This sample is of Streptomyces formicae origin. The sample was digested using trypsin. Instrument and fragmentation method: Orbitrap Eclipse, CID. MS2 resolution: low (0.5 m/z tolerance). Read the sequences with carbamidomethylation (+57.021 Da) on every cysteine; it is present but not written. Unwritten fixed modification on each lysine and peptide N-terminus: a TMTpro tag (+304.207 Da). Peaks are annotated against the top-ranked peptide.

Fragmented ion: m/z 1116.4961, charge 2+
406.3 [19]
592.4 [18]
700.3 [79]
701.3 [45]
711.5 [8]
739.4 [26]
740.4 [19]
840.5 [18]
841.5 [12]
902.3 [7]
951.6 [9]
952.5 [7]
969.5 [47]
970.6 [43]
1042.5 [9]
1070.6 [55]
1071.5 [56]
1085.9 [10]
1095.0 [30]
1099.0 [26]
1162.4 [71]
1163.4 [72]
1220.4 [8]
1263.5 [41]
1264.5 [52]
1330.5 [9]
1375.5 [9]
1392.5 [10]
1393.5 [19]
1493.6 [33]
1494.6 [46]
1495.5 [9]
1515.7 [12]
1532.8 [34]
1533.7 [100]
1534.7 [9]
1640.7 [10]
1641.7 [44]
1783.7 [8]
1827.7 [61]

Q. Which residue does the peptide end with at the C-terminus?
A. That is arginine (R).

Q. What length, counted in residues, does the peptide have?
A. 15 residues in total.

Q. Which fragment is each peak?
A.
406.3,b1+
592.4,b2+
700.3,y5+
701.3,y5+ isotope
711.5,a3+
739.4,b3+
840.5,b4+
841.5,b4+ isotope
902.3,y7+
951.6,b5-H2O+
969.5,b5+
1042.5,a6+
1070.6,b6+
1162.4,y9+
1263.5,y10+
1330.5,b8+
1375.5,y11-NH3+
1392.5,y11+
1493.6,y12+
1515.7,b10-NH3+
1532.8,b10+
1640.7,y13+

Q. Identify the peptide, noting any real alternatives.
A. TWFTETPYSDSYCDR (0.99)

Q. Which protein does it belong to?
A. Ig-like domain repeat protein (KY5_5117, A0A291QFC0), residues 168 to 182.

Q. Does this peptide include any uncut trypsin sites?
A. Zero missed sites.